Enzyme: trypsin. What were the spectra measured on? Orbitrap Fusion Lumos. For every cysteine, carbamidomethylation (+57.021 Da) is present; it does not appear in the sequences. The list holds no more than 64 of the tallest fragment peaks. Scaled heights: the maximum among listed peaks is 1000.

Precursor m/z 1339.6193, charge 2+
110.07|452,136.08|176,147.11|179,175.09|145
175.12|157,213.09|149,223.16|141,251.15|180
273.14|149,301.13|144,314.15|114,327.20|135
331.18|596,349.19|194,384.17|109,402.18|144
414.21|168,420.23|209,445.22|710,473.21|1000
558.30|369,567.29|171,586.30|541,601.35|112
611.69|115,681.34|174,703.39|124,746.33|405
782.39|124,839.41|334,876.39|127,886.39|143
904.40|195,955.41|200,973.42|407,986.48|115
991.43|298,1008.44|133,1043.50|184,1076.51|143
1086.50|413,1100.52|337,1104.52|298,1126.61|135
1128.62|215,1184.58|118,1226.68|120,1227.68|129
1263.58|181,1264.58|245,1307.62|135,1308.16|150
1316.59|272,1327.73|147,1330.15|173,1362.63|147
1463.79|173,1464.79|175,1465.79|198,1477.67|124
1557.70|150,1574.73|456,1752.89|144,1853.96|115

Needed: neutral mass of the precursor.
M = (m/z − 1.00728) × 2 = 2677.224 Da.

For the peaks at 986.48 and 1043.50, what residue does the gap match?
Observed difference: 57.02. Matching residue: glycine (G). Residue mass: 57.02.

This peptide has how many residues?
24 residues.

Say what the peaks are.
110.07: Imm-H, 136.08: Imm-Y, 147.11: y1, 213.09: internal-PD, 223.16: internal-HL-CO, 251.15: internal-HL, 273.14: internal-YH-CO, 301.13: internal-YH, 331.18: y2-H2O, 349.19: y2, 384.17: internal-TYH-H2O, 402.18: internal-TYH, 414.21: internal-YHL, 420.23: y3, 445.22: a4, 473.21: b4, 558.30: a5, 567.29: y4, 586.30: b5, 681.34: y5, 746.33: b6, 782.39: y6, 839.41: y7, 886.39: b8-H2O, 904.40: b8, 973.42: b9-H2O, 986.48: y8, 991.43: b9, 1043.50: y9, 1086.50: b10-H2O, 1100.52: y10, 1104.52: b10, 1263.58: y11, 1264.58: y11 M+1, 1316.59: b12, 1477.67: y13, 1557.70: y14-NH3, 1574.73: y14

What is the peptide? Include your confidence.
ATYHLCGTSLPDVYGGFGTNFAW[+15.9949]K - 0.90

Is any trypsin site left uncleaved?
Missed cleavages: none.

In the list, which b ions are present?
b4, b5, b6, b8, b9, b10 and b12.

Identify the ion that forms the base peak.
What appears at m/z 473.21 is b4, namely the first 4 residues (ATYH), charge 1+.